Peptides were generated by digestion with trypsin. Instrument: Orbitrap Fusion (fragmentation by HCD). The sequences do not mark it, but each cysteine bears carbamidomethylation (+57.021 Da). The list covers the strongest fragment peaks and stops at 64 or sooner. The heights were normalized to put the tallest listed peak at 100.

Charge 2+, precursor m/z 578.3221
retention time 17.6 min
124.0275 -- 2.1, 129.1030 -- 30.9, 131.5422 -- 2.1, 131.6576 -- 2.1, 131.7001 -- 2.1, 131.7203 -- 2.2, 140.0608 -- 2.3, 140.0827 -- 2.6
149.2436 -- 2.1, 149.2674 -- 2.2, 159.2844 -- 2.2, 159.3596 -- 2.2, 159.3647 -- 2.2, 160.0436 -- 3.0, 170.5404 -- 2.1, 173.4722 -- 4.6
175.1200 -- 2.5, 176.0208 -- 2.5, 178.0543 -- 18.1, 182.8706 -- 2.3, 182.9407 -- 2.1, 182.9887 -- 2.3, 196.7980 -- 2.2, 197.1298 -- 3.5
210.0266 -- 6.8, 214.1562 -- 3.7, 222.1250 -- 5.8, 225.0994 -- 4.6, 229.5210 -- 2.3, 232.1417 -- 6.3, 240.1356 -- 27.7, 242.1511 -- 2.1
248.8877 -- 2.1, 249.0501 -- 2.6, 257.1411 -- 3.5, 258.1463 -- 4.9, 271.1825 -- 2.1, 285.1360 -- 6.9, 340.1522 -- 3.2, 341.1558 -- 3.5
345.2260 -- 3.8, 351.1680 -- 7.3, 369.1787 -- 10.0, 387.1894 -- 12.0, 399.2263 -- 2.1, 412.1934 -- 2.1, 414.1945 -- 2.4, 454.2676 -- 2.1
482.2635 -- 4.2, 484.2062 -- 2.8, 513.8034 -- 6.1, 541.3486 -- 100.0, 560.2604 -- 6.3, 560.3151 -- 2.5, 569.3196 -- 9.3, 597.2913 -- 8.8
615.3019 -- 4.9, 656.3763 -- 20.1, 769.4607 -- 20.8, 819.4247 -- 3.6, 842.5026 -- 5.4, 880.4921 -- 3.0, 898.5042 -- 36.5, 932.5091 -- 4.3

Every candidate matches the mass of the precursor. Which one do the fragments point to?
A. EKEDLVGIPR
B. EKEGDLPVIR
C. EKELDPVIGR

C, which is EKELDPVIGR.

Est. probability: 0.99
Annotation: 175.1200 = y1, 197.1298 = int. PV, 232.1417 = y2, 240.1356 = b2-18, 258.1463 = b2, 345.2260 = y3, 369.1787 = b3-18, 387.1894 = b3, 482.2635 = b4-18, 513.8034 = y9^2, 541.3486 = y5, 569.3196 = prec-18^2, 597.2913 = b5-18, 615.3019 = b5, 656.3763 = y6, 769.4607 = y7, 880.4921 = y8-18, 898.5042 = y8